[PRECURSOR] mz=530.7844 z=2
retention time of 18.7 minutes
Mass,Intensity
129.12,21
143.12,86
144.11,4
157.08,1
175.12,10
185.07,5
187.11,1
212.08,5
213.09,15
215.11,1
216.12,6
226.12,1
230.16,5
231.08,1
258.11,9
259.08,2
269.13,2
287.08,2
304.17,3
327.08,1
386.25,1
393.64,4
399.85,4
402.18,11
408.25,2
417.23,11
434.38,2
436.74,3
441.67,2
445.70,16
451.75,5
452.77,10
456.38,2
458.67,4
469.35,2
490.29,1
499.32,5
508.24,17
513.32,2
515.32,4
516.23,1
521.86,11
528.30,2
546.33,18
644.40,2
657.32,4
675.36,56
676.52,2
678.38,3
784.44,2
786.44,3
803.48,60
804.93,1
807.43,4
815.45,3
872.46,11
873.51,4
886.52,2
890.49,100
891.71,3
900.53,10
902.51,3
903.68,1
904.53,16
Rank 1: (cam)-LSKEEIER
Posterior probability: 70%
Neutral mass: 1059.554 Da
Peak annotations:
890.49 y7
143.12 a1
803.48 y6
675.36 y5
546.33 y4
445.70 y7^2+
417.23 y3
872.46 y7-H2O
402.18 y6^2+
521.86 p-H2O^2+
175.12 y1
258.11 b2
230.16 a2
657.32 y5-H2O
515.32 b4
304.17 y2
786.44 y6-NH3
528.30 y4-H2O
644.40 b5
287.08 y2-NH3
886.52 b7
676.52 y5 iso1
516.23 b4 iso1

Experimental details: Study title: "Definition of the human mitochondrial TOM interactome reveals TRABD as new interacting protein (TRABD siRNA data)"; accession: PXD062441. The sample analysed here came from Homo sapiens. Recorded for this sample: strain: HEK293 Flp-In T-REx; material: whole cell lysate; medium: SILAC DMEM high glucose with 10% dialyzed FBS; time: 72 h after siRNA transfection; silac mix: TRABD siRNA versus non-targeting siRNA. enzyme=trypsin. Fragmentation was carried out by HCD, with Orbitrap Ascend as the instrument. Fragment m/z values are accurate only to about 0.5.